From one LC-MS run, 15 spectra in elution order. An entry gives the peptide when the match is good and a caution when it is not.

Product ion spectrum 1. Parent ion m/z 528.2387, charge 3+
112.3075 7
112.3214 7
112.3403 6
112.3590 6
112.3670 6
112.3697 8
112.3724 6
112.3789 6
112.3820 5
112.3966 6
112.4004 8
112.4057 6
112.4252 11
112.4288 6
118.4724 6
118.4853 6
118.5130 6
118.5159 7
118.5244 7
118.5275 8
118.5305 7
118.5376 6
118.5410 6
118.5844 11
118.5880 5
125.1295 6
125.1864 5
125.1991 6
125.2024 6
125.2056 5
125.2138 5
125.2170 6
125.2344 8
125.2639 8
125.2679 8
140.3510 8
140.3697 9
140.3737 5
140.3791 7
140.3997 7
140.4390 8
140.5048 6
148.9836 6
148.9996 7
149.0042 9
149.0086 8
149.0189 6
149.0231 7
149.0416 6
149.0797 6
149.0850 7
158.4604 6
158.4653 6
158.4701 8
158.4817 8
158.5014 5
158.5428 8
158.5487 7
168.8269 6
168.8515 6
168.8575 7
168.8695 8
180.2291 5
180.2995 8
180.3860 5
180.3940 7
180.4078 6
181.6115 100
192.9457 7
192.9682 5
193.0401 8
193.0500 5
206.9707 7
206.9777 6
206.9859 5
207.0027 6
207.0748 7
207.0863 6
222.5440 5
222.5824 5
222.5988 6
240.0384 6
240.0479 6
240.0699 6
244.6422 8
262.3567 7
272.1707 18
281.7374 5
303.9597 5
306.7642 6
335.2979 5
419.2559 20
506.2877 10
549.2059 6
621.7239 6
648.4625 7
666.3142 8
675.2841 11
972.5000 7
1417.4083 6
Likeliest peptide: unknown

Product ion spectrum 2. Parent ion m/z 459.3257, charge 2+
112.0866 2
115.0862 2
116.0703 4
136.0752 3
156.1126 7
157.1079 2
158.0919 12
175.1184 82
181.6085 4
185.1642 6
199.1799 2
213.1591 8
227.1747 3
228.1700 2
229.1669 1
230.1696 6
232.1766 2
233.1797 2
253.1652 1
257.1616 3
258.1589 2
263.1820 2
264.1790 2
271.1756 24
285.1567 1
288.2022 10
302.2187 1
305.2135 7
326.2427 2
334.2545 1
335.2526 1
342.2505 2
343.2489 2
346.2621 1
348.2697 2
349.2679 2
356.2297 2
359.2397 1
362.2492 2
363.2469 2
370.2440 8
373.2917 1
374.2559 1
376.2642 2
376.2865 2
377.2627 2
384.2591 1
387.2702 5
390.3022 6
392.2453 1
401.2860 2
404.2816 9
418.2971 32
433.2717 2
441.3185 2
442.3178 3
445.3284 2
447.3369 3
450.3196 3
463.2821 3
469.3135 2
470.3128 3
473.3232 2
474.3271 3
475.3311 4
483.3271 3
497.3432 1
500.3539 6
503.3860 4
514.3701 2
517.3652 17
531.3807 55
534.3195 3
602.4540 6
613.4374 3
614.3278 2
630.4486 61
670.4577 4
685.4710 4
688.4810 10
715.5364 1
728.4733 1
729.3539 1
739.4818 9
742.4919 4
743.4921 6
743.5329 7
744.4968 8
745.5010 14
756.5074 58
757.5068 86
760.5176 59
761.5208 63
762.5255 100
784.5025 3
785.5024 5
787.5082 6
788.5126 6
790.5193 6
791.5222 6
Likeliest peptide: unidentified

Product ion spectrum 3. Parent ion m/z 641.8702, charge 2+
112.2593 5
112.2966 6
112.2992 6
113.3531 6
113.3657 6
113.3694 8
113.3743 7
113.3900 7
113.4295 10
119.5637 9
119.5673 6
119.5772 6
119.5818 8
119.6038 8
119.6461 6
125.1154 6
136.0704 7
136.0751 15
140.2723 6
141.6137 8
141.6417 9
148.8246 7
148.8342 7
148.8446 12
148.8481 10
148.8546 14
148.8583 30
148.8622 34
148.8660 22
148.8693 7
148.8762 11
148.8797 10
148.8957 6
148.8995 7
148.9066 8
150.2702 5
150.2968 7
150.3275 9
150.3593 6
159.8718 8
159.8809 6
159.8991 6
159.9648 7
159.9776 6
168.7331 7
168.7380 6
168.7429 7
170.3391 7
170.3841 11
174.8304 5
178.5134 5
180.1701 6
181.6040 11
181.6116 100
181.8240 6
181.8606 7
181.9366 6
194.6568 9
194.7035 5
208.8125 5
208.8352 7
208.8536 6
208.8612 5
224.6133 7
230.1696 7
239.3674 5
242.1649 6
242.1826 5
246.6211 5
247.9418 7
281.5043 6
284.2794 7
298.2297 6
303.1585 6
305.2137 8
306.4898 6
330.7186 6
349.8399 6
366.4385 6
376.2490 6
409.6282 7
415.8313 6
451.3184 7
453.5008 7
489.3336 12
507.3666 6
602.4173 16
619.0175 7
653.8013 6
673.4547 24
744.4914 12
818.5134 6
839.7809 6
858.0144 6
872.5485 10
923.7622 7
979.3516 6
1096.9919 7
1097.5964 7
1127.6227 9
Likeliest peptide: unidentified

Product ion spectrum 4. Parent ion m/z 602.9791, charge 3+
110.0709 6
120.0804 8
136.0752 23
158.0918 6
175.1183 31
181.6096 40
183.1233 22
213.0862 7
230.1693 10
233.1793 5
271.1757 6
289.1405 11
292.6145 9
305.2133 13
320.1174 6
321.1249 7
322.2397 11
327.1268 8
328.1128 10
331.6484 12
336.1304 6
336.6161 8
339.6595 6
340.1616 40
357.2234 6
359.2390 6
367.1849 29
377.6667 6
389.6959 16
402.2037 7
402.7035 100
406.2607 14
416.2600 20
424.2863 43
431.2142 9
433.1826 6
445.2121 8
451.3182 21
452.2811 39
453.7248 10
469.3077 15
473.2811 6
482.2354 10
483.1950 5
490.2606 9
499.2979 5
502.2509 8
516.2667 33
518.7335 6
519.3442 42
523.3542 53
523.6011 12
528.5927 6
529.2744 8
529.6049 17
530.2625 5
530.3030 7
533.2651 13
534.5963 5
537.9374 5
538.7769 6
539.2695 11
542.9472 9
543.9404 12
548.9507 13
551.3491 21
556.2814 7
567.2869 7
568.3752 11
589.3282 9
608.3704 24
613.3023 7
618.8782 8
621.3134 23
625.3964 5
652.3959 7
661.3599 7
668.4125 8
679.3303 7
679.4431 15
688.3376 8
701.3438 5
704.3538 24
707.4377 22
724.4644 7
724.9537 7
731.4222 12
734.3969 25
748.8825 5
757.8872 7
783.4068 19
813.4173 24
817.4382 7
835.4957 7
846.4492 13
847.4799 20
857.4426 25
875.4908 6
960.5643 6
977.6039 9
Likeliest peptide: unknown

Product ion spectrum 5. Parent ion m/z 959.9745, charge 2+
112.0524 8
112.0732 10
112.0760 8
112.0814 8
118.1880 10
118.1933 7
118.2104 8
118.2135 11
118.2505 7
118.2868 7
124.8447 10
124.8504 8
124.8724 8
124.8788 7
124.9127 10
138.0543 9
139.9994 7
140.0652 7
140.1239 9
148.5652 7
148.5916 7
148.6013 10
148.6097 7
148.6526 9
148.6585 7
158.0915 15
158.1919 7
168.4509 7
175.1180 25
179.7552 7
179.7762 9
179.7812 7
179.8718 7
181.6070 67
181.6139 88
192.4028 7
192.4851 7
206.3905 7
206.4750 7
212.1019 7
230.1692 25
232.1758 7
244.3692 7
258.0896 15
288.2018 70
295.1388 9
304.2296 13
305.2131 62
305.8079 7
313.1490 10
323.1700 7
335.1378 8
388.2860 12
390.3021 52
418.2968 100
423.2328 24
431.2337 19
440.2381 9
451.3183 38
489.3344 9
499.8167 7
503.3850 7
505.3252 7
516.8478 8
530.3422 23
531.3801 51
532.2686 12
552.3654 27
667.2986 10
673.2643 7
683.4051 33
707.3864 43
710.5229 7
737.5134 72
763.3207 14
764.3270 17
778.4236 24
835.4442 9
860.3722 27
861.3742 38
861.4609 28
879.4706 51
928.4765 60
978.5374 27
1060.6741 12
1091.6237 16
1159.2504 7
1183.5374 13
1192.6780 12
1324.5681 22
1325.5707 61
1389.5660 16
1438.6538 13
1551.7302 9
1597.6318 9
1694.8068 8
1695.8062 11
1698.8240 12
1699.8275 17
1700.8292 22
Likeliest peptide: not identified

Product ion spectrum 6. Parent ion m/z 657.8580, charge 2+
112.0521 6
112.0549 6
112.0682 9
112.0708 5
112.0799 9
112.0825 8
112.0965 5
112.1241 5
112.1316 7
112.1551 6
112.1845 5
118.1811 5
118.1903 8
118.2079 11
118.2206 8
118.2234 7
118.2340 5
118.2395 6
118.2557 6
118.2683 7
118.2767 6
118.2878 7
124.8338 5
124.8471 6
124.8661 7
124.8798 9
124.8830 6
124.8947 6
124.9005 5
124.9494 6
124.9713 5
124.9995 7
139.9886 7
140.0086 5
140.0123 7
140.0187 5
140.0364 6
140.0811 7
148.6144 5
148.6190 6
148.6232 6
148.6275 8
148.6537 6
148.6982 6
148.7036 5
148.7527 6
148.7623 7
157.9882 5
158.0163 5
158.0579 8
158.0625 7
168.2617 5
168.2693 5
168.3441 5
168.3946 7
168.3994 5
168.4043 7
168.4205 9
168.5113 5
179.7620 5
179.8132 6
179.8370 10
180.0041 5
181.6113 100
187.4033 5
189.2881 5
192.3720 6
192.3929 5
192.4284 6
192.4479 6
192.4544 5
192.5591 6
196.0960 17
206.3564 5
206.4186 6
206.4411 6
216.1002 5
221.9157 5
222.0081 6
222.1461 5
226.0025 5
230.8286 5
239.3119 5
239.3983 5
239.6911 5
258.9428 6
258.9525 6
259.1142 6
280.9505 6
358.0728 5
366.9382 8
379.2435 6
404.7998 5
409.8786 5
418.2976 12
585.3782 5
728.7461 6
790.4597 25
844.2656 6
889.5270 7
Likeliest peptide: unidentified

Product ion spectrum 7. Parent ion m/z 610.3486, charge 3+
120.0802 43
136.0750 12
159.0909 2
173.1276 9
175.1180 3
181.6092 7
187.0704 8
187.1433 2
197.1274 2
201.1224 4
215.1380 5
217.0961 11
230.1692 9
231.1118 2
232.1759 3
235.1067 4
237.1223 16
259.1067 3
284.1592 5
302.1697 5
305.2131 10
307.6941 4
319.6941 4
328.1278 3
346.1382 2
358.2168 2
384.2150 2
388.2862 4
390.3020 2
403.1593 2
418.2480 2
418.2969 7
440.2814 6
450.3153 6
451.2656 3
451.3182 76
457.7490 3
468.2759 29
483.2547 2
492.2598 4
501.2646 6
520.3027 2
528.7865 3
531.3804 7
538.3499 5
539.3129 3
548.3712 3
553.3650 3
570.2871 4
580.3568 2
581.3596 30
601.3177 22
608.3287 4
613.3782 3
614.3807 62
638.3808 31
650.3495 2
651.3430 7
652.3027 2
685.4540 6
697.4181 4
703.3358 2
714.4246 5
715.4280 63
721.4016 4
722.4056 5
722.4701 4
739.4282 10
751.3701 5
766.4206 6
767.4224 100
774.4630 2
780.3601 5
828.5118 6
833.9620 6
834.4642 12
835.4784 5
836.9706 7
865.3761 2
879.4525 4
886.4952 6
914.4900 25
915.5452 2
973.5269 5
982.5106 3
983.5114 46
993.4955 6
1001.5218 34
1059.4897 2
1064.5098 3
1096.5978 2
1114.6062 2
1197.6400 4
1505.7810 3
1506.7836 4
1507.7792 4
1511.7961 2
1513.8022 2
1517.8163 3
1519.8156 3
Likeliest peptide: no reliable match

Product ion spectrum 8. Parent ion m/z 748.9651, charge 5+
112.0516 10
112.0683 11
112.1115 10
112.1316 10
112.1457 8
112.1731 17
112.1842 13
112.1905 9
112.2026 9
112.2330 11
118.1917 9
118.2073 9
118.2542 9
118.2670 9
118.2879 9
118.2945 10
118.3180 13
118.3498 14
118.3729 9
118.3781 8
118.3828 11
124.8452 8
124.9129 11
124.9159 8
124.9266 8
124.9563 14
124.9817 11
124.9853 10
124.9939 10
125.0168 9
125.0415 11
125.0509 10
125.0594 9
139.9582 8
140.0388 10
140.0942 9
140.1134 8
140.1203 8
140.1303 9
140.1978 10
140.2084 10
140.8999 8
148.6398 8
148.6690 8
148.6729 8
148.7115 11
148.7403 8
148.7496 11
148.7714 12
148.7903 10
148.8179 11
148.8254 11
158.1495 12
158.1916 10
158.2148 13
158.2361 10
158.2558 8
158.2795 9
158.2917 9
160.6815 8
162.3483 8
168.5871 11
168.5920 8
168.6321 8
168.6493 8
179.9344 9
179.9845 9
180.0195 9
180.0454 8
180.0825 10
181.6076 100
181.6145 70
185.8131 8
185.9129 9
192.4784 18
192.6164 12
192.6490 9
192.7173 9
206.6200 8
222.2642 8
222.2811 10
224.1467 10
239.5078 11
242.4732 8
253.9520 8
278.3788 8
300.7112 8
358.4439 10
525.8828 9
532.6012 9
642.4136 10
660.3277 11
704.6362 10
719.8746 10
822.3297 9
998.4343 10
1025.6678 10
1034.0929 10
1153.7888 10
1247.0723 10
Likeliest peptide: no peptide assigned

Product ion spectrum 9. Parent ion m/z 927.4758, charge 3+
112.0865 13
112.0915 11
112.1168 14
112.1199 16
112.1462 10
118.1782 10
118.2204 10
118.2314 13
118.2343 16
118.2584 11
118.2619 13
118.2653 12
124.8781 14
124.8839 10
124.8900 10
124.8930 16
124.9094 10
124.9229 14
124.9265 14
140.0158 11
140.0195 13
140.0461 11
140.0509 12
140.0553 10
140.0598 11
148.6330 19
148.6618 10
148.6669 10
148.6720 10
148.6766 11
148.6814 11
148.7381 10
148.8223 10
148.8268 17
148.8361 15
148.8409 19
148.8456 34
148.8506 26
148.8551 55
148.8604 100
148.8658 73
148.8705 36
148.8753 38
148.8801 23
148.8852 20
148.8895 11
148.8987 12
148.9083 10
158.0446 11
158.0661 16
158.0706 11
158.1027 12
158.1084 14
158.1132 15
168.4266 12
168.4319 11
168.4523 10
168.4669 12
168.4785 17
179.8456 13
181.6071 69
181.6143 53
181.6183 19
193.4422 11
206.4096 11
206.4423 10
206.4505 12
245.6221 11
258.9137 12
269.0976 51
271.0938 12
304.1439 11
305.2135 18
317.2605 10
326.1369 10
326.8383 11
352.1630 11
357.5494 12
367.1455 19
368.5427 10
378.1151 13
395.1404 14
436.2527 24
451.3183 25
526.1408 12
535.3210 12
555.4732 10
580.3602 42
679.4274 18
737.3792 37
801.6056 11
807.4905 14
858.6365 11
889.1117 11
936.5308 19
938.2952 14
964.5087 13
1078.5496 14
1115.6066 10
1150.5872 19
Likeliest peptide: unassigned

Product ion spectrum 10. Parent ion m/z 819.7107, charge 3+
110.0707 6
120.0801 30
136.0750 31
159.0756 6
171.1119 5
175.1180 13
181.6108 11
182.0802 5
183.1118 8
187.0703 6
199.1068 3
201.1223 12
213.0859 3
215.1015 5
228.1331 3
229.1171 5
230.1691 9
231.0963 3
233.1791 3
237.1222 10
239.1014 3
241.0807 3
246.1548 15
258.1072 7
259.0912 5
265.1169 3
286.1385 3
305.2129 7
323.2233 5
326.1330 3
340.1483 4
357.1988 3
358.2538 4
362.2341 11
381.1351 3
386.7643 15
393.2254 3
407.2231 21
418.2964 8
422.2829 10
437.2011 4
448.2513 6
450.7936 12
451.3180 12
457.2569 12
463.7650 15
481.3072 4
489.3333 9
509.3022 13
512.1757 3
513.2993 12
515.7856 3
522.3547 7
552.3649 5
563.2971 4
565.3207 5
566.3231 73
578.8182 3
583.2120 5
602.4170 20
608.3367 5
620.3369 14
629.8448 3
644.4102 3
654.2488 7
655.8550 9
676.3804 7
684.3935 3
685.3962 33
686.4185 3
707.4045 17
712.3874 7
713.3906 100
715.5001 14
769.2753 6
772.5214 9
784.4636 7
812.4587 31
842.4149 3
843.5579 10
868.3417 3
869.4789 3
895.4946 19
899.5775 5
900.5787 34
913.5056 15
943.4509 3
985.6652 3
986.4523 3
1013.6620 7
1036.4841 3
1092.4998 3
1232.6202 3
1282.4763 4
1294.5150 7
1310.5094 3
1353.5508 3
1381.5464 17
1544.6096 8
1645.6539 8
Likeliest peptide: none found

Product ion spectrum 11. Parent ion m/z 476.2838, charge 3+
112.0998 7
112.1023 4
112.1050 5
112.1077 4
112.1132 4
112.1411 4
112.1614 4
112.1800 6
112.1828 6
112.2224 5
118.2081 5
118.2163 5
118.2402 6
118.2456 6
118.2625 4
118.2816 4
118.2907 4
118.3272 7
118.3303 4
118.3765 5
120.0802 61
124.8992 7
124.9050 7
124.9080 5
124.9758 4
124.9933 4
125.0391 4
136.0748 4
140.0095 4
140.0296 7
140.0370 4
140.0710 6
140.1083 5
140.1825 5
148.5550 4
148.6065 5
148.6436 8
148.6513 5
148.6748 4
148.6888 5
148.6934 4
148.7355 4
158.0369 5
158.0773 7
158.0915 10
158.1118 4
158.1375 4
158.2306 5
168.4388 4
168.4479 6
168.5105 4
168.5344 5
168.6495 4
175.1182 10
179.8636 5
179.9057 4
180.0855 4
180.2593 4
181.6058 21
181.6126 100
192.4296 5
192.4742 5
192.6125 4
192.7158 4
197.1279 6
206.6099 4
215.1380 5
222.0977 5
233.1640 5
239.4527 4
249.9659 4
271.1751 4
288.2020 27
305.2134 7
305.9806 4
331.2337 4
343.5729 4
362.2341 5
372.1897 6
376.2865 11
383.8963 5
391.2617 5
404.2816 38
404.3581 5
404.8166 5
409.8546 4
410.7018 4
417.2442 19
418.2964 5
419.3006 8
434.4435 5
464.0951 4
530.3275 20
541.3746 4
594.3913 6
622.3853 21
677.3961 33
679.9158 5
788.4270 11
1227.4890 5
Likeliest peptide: [TMTpro]-VAFQFIELR
ID confidence: good
Modified residues: a TMTpro tag on the N-terminus; Calculated mass: 1425.8305 Da; From protein: TBC1 domain family member 8 (TBC1D8, O95759)
Annotated peaks:
- 120.08: Imm-F
- 404.28: b1
- 677.40: y5
- 288.20: y2
- 622.39: b3
- 530.33: y4
- 417.24: y3
- 788.43: y6-NH3
- 376.29: a1
- 175.12: y1
- 158.09: y1-NH3
- 305.21: intact tag
- 594.39: a3
- 271.18: y2-NH3

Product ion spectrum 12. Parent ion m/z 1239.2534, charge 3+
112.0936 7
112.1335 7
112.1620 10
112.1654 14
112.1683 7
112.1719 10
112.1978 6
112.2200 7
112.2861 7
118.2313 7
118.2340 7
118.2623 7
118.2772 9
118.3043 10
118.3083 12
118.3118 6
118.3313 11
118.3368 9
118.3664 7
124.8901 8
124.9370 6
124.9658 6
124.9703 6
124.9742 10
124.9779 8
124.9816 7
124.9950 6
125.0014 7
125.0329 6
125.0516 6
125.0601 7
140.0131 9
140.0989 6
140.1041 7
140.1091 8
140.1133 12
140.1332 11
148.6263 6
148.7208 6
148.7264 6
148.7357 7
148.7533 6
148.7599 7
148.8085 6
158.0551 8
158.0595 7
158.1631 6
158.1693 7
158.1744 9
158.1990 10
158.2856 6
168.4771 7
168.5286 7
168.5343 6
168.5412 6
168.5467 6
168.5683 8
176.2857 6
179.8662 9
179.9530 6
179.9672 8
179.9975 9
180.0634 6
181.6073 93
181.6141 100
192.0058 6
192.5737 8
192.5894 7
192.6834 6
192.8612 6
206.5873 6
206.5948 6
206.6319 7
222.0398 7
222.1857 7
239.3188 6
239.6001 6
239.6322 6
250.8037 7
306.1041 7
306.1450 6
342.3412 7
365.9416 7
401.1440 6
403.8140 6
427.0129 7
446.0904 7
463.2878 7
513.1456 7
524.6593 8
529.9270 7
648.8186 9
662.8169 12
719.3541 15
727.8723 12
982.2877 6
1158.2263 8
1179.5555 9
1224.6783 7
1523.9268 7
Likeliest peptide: none found

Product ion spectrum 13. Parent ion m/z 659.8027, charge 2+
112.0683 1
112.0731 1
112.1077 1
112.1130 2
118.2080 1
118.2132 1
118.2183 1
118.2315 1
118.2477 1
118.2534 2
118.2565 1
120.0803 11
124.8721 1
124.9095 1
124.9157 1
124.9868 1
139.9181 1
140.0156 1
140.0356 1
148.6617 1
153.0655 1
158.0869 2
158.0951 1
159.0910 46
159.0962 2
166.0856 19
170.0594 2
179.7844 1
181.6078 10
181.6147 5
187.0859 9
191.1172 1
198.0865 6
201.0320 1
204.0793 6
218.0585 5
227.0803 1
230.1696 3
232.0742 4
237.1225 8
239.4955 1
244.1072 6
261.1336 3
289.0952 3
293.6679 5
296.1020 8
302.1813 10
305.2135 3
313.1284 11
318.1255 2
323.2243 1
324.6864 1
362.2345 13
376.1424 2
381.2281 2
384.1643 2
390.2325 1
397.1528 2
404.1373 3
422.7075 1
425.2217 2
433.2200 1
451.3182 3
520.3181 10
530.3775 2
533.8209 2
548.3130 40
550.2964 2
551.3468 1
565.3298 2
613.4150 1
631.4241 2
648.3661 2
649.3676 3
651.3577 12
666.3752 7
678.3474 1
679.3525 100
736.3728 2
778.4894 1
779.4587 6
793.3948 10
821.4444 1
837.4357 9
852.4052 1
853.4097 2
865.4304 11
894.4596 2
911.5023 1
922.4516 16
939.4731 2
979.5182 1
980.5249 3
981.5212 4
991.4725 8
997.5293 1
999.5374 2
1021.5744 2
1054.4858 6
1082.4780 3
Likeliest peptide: unidentified

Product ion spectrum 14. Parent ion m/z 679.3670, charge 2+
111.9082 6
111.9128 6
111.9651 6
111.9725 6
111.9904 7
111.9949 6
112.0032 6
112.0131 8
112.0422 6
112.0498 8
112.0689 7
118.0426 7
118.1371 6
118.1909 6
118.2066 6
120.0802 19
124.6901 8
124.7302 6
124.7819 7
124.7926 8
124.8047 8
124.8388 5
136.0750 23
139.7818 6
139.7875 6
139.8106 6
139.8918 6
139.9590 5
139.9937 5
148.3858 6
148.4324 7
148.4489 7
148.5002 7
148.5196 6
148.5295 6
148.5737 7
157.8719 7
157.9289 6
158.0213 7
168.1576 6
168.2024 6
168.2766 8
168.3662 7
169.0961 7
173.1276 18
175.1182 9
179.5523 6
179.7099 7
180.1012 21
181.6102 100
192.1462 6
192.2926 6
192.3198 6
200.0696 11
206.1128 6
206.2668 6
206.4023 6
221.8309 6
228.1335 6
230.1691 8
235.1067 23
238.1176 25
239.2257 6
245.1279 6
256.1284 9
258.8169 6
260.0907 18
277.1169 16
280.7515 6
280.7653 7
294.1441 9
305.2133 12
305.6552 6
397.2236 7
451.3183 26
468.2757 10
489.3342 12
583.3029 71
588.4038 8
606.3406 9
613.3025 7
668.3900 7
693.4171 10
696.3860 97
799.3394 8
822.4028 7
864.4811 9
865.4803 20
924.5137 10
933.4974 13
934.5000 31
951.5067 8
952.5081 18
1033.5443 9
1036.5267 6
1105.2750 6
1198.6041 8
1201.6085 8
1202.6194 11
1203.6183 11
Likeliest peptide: no peptide assigned

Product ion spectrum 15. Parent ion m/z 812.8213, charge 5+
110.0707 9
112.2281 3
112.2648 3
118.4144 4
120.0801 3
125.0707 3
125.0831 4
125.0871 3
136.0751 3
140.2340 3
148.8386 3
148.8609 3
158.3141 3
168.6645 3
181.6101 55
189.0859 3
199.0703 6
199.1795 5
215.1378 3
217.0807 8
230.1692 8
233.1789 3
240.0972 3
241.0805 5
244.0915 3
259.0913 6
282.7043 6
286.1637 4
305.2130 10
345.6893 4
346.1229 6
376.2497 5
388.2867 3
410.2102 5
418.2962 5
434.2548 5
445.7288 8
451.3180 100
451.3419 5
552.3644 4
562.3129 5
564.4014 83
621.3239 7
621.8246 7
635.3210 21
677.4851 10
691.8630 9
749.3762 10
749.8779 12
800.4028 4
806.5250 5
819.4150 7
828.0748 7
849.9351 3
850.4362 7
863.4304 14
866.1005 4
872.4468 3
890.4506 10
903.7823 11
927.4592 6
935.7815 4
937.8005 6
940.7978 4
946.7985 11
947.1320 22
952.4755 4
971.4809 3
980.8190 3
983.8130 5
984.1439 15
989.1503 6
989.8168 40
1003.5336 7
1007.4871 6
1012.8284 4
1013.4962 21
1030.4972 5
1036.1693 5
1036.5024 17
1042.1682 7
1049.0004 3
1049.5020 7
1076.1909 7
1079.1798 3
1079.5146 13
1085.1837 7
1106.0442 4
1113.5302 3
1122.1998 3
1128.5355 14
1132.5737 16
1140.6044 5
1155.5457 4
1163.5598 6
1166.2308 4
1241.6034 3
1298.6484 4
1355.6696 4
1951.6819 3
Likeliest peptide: not identified

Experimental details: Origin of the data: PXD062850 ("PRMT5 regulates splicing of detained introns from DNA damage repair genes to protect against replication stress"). The sample analysed here came from Homo sapiens. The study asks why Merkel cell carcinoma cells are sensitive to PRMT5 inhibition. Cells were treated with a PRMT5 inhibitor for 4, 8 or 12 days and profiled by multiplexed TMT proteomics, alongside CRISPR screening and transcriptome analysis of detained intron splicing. Sample conditions: material: Merkel cell carcinoma cells. The protein sample was treated with trypsin for digestion. Instrument and fragmentation method: Orbitrap Eclipse, HCD.